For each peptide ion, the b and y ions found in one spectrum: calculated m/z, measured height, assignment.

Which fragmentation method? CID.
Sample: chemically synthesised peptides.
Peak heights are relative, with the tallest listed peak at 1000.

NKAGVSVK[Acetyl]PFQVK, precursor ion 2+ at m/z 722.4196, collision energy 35
mz 243.145 intens 100 b2
mz 246.181 intens 20 y2
mz 279.156 intens 50 b6^2+
mz 314.182 intens 90 b3
mz 371.204 intens 30 b4
mz 374.240 intens 20 y3
mz 444.271 intens 10 y7^2+
mz 470.272 intens 290 b5
mz 521.308 intens 20 y4
mz 557.304 intens 70 b6
mz 565.832 intens 10 y10^2+
mz 599.833 intens 40 b11^2+
mz 601.351 intens 60 y11^2+
mz 618.361 intens 570 y5
mz 649.367 intens 30 b12^2+
mz 656.373 intens 180 b7
mz 665.398 intens 120 y12^2+
mz 788.466 intens 370 y6
mz 826.478 intens 390 b8
mz 887.535 intens 210 y7
mz 923.531 intens 10 b9
mz 974.567 intens 1000 y8
mz 1070.599 intens 50 b10
mz 1073.635 intens 130 y9
mz 1130.657 intens 640 y10
mz 1198.658 intens 80 b11
mz 1201.694 intens 660 y11
mz 1297.726 intens 100 b12

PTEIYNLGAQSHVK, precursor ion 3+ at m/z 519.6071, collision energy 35
mz 147.113 intens 20 y1
mz 199.108 intens 110 b2
mz 235.640 intens 10 y4^2+
mz 246.181 intens 70 y2
mz 299.669 intens 50 y5^2+
mz 328.150 intens 80 b3
mz 335.188 intens 90 y6^2+
mz 363.698 intens 290 y7^2+
mz 383.240 intens 60 y3
mz 420.240 intens 200 y8^2+
mz 441.234 intens 210 b4
mz 470.272 intens 280 y4
mz 477.262 intens 150 y9^2+
mz 558.793 intens 180 y10^2+
mz 598.331 intens 470 y5
mz 604.298 intens 120 b5
mz 615.336 intens 300 y11^2+
mz 656.320 intens 110 b12^2+
mz 669.368 intens 300 y6
mz 679.857 intens 490 y12^2+
mz 705.854 intens 110 b13^2+
mz 718.341 intens 690 b6
mz 726.389 intens 1000 y7
mz 730.381 intens 550 y13^2+
mz 831.425 intens 50 b7
mz 839.473 intens 290 y8
mz 888.446 intens 40 b8
mz 953.516 intens 20 y9

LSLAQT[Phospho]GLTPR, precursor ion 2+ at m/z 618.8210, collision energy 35
mz 175.119 intens 10 y1
mz 201.123 intens 20 b2
mz 272.172 intens 550 y2
mz 314.207 intens 30 b3
mz 373.219 intens 1000 y3
mz 385.245 intens 70 b4
mz 426.702 intens 10 y7^2+
mz 462.221 intens 60 y8^2+
mz 486.303 intens 50 y4
mz 513.303 intens 90 b5
mz 518.763 intens 360 y9^2+
mz 543.325 intens 180 y5
mz 562.279 intens 100 y10^2+
mz 694.317 intens 10 b6
mz 724.339 intens 130 y6
mz 751.339 intens 30 b7
mz 852.398 intens 110 y7
mz 864.423 intens 230 b8
mz 923.435 intens 220 y8
mz 965.470 intens 150 b9
mz 1036.519 intens 50 y9

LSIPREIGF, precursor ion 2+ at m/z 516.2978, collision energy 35
mz 166.086 intens 40 y1
mz 201.123 intens 60 b2
mz 223.108 intens 70 y2
mz 314.207 intens 30 b3
mz 359.698 intens 40 y6^2+
mz 416.240 intens 290 y7^2+
mz 433.758 intens 30 b8^2+
mz 621.336 intens 20 y5
mz 696.404 intens 20 b6
mz 718.388 intens 1000 y6
mz 809.488 intens 140 b7
mz 831.472 intens 120 y7
mz 866.509 intens 70 b8
mz 918.504 intens 30 y8

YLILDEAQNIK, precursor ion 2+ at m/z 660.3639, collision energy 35
mz 260.197 intens 50 y2
mz 277.155 intens 540 b2
mz 374.240 intens 200 y3
mz 390.239 intens 410 b3
mz 502.298 intens 190 y4
mz 503.323 intens 240 b4
mz 522.290 intens 290 y9^2+
mz 573.336 intens 250 y5
mz 578.832 intens 40 y10^2+
mz 618.350 intens 200 b5
mz 702.378 intens 250 y6
mz 747.392 intens 90 b6
mz 817.405 intens 850 y7
mz 818.429 intens 420 b7
mz 930.489 intens 1000 y8
mz 946.488 intens 190 b8
mz 1043.573 intens 770 y9
mz 1060.531 intens 120 b9
mz 1156.657 intens 60 y10
mz 1173.615 intens 270 b10

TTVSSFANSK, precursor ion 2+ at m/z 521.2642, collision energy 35
mz 203.103 intens 280 b2
mz 234.145 intens 40 y2
mz 302.171 intens 60 b3
mz 348.188 intens 100 y3
mz 389.203 intens 100 b4
mz 419.225 intens 120 y4
mz 420.217 intens 210 y8^2+
mz 470.740 intens 40 y9^2+
mz 476.235 intens 40 b5
mz 566.293 intens 220 y5
mz 623.304 intens 40 b6
mz 653.325 intens 290 y6
mz 694.341 intens 30 b7
mz 740.357 intens 880 y7
mz 808.384 intens 20 b8
mz 839.426 intens 1000 y8
mz 895.416 intens 20 b9
mz 940.473 intens 20 y9

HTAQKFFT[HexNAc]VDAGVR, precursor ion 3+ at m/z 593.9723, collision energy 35
mz 175.119 intens 30 y1
mz 239.114 intens 240 b2
mz 274.187 intens 10 y2
mz 283.656 intens 30 b5^2+
mz 310.151 intens 40 b3
mz 331.209 intens 70 y3
mz 357.190 intens 120 b6^2+
mz 402.246 intens 1000 y4
mz 430.724 intens 130 b7^2+
mz 438.210 intens 140 b4
mz 460.738 intens 50 y7^2+
mz 517.273 intens 470 y5
mz 534.272 intens 60 y8^2+
mz 566.305 intens 820 b5
mz 582.788 intens 450 b8^2+
mz 607.806 intens 40 y9^2+
mz 616.341 intens 170 y6
mz 632.322 intens 20 b9^2+
mz 671.854 intens 100 y10^2+
mz 689.836 intens 330 b10^2+
mz 713.373 intens 130 b6
mz 725.354 intens 170 b11^2+
mz 735.883 intens 130 y11^2+
mz 753.865 intens 90 b12^2+
mz 771.402 intens 990 y12^2+
mz 803.399 intens 60 b13^2+
mz 821.925 intens 600 y13^2+
mz 860.441 intens 50 b7
mz 920.468 intens 60 y7
mz 1067.537 intens 20 y8

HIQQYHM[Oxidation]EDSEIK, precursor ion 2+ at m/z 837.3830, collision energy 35
mz 251.150 intens 150 b2
mz 260.197 intens 150 y2
mz 476.271 intens 550 y4
mz 477.716 intens 100 b7^2+
mz 507.267 intens 100 b4
mz 591.298 intens 200 y5
mz 599.751 intens 200 b9^2+
mz 670.331 intens 250 b5
mz 707.788 intens 1000 b11^2+
mz 712.312 intens 150 y11^2+
mz 720.341 intens 100 y6
mz 764.330 intens 750 b12^2+
mz 768.854 intens 250 y12^2+
mz 807.390 intens 300 b6
mz 867.376 intens 250 y7
mz 954.425 intens 50 b7
mz 1004.435 intens 400 y8
mz 1083.468 intens 100 b8
mz 1167.499 intens 200 y9
mz 1198.495 intens 600 b9
mz 1295.557 intens 200 y10
mz 1414.569 intens 350 b11
mz 1423.616 intens 400 y11

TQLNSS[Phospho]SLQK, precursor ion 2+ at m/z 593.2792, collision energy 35
mz 230.114 intens 120 b2
mz 343.198 intens 60 b3
mz 422.184 intens 20 y7^2+
mz 457.241 intens 30 b4
mz 478.726 intens 20 y8^2+
mz 542.755 intens 20 y9^2+
mz 544.273 intens 1000 b5
mz 642.286 intens 20 y5
mz 711.271 intens 10 b6
mz 729.318 intens 60 y6
mz 843.361 intens 100 y7
mz 956.445 intens 180 y8
mz 1039.446 intens 30 b9

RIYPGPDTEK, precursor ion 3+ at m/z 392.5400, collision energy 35
mz 147.113 intens 20 y1
mz 217.132 intens 20 b3^2+
mz 265.658 intens 420 b4^2+
mz 270.192 intens 80 b2
mz 294.169 intens 760 b5^2+
mz 295.145 intens 1000 y5^2+
mz 342.695 intens 10 b6^2+
mz 372.182 intens 780 y7^2+
mz 377.203 intens 80 y3
mz 433.256 intens 690 b3
mz 450.732 intens 20 b8^2+
mz 453.714 intens 50 y8^2+
mz 492.230 intens 90 y4
mz 515.254 intens 30 b9^2+
mz 587.330 intens 440 b5
mz 589.283 intens 680 y5
mz 646.304 intens 150 y6
mz 743.357 intens 40 y7

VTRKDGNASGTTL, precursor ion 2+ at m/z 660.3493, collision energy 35
mz 201.123 intens 24 b2
mz 233.150 intens 195 y2
mz 329.188 intens 146 b6^2+
mz 357.224 intens 146 b3
mz 386.209 intens 49 b7^2+
mz 391.219 intens 24 y4
mz 421.728 intens 98 b8^2+
mz 465.244 intens 171 b9^2+
mz 478.251 intens 171 y5
mz 482.241 intens 49 y10^2+
mz 485.319 intens 366 b4
mz 493.754 intens 146 b10^2+
mz 544.278 intens 537 b11^2+
mz 549.288 intens 122 y6
mz 560.291 intens 171 y11^2+
mz 594.802 intens 951 b12^2+
mz 600.346 intens 780 b5
mz 610.815 intens 244 y12^2+
mz 720.352 intens 146 y8
mz 771.411 intens 415 b7
mz 835.379 intens 49 y9
mz 842.448 intens 1000 b8
mz 929.480 intens 342 b9
mz 963.474 intens 122 y10
mz 986.501 intens 317 b10
mz 1087.549 intens 219 b11
mz 1119.575 intens 24 y11